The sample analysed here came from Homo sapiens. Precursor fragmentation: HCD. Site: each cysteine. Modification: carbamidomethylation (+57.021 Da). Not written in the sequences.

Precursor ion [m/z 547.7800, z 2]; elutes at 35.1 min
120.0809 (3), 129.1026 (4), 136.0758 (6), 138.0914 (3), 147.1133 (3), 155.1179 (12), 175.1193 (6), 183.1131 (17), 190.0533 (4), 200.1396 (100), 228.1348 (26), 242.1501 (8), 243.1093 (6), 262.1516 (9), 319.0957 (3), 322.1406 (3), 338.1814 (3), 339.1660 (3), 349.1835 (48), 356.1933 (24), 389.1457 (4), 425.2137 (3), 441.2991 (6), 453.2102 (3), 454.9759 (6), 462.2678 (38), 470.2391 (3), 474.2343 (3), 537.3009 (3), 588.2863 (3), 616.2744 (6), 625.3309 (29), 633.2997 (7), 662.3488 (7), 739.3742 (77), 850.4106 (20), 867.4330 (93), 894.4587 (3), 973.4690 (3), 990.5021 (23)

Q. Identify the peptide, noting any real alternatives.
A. NLQNYISSR
Confidence in the match: probable, 90%

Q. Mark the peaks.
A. 136.0758 -> imm(Y); 175.1193 -> y1; 200.1396 -> a2; 228.1348 -> b2; 242.1501 -> int(LQ); 243.1093 -> int(QN); 262.1516 -> y2; 338.1814 -> b3-18; 339.1660 -> b3-17; 349.1835 -> y3; 356.1933 -> b3; 425.2137 -> y7-18^2; 453.2102 -> b4-17; 462.2678 -> y4; 470.2391 -> b4; 616.2744 -> b5-17; 625.3309 -> y5; 633.2997 -> b5; 739.3742 -> y6; 850.4106 -> y7-17; 867.4330 -> y7

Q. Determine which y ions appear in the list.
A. y1, y2, y3, y4, y5, y6 and y7.

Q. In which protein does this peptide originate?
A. CNK3/IPCEF1 fusion protein (CNK3/IPCEF1, G9CGD6), residues 94 to 102 (not unique: other genes encoding it, 1).

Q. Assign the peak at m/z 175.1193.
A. It is y1 at m/z 175.1193: the last residue (R), charge 1+.